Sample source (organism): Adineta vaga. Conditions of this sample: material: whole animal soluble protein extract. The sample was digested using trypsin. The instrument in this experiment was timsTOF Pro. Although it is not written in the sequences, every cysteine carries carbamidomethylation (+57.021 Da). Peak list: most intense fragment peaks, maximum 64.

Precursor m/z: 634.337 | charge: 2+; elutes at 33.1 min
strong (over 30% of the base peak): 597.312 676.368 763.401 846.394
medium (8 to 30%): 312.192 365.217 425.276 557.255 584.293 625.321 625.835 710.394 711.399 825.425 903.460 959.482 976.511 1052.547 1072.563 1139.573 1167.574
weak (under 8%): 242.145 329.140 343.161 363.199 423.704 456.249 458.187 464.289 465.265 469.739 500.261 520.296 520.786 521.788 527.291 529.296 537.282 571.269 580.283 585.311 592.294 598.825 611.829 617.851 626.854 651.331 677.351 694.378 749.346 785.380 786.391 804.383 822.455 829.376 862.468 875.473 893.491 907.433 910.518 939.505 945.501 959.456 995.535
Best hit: KYNVSPDVFAK
Confidence in the match: high
Other possibilities: none
Monoisotopic mass: 1266.6608 Da; Matched intensity: 22%; Cleavages seen: 7 of 10; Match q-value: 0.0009; Order taken from the database: P6-D7, F9-K11
Peak annotations:
365.217 → y3
464.289 → y4
676.368 → y6
763.401 → y7
862.468 → y8
976.511 → y9
1139.573 → y10
804.383 → b7
903.460 → b8
959.482 → y9-NH3